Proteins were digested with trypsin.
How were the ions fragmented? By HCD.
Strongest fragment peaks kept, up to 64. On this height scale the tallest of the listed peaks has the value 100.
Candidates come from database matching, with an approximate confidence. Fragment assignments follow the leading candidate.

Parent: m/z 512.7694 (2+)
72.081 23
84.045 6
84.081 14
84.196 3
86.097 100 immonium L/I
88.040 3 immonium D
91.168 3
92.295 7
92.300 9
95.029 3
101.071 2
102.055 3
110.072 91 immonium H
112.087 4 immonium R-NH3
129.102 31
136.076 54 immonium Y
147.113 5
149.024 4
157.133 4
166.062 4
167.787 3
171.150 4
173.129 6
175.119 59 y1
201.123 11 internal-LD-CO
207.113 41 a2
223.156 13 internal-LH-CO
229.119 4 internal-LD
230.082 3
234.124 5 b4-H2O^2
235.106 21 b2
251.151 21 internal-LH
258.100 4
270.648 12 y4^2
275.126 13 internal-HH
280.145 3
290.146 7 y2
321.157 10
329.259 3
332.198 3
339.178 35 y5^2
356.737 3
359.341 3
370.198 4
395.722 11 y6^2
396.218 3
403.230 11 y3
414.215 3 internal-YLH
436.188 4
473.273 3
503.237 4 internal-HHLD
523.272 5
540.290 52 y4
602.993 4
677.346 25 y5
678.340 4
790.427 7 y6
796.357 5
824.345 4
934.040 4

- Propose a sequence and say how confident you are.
  AYLHHLDR
Assignment confidence: almost certain
Alternative assignments: none close